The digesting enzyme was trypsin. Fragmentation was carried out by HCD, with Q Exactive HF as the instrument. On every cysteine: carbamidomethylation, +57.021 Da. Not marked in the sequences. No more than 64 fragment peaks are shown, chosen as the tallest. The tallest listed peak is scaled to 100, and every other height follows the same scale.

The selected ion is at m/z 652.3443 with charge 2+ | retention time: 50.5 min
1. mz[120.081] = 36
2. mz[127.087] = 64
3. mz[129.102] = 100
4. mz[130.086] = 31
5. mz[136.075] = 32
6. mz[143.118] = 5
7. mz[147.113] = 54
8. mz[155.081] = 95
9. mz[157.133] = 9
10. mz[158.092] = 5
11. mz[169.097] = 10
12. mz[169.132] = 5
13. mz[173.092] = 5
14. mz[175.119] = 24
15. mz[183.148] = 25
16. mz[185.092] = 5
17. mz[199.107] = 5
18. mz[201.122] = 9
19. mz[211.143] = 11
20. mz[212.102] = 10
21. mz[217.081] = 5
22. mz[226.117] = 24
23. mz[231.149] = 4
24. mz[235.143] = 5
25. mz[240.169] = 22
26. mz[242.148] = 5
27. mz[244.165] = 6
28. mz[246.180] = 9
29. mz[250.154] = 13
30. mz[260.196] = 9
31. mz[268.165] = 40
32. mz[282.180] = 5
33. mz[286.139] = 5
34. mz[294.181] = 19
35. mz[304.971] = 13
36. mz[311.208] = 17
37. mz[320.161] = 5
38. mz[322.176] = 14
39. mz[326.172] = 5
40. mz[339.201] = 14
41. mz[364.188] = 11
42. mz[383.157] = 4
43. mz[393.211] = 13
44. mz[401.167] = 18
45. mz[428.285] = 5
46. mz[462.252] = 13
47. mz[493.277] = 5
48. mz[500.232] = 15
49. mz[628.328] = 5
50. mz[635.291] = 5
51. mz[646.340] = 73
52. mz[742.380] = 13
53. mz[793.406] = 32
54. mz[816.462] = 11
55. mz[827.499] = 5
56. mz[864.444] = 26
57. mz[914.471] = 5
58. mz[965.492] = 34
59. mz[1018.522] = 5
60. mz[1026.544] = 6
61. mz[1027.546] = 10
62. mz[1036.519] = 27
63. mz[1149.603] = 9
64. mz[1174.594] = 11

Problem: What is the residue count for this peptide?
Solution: It contains 13 residues.

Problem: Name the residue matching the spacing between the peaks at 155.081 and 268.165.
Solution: The difference is 113.084, which corresponds to leucine or isoleucine (L/I), residue mass 113.084.

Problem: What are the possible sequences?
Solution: GPLATAFPSSEVK
Est. probability: 0.99

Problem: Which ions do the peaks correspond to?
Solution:
147.113: y1 +K
246.180: y2 +V
462.252: y4 +SE
646.340: y6 +PS
793.406: y7 +F
864.444: y8 +A
965.492: y9 +T
1036.519: y10 +A
1149.603: y11 +L
155.081: b2 +GP
268.165: b3 +L
339.201: b4 +A
129.102: y1-H2O
130.086: y1-NH3
628.328: y6-H2O
1018.522: y10-H2O
250.154: b3-H2O
493.277: b6-H2O
127.087: a2
240.169: a3
311.208: a4
173.092: int. AT
183.148: int. PL-CO
185.092: int. PS
211.143: int. PL
217.081: int. SE
282.180: int. PLA
320.161: int. TAF
401.167: int. PSSE
500.232: int. PSSEV
120.081: immonium F

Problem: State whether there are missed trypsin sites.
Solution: No missed cleavages.

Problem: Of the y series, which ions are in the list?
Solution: y1, y2, y4, y6, y7, y8, y9, y10 and y11.

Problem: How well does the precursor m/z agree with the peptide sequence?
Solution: Taking 652.3483 as the calculated m/z, the error equals -6.1 ppm.